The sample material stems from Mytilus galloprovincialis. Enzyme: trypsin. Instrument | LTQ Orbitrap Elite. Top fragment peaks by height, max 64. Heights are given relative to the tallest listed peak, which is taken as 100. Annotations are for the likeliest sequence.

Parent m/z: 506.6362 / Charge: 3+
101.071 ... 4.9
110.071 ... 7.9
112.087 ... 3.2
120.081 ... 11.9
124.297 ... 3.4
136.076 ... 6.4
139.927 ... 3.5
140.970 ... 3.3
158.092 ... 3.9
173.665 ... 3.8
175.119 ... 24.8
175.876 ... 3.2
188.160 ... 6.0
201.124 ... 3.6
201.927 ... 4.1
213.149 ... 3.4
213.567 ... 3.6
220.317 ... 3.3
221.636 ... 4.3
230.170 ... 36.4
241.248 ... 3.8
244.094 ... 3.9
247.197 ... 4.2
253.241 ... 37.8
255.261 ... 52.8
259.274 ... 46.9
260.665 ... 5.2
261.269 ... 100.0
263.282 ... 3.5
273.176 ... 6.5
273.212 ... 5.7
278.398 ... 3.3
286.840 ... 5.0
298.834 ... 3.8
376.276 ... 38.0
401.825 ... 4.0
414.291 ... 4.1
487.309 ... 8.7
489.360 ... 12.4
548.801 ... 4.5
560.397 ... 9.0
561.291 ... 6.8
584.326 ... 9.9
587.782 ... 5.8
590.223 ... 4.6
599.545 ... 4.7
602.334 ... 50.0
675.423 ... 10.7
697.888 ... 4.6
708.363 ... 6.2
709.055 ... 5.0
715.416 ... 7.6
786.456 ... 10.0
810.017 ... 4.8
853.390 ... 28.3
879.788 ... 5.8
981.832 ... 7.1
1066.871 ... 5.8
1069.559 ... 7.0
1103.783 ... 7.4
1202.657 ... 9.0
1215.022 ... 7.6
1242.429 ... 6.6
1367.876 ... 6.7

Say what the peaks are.
101.071 is imm Q, 230.170 is tag ion, 376.276 is y1+, 487.309 is b2+, 489.360 is y2+, 560.397 is y3+, 584.326 is b3-H2O+, 602.334 is b3+, 675.423 is y4+, 715.416 is b4+, 786.456 is y5-NH3+

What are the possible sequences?
EK[+229.1629]DIQDAIK[+229.1629]
Certainty: confident
Other possibilities: none in contention

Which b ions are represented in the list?
b2, b3 and b4.

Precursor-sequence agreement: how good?
The m/z calculates to 506.6362, so the error is +0.1 ppm.

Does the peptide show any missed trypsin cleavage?
missed=1; after K2.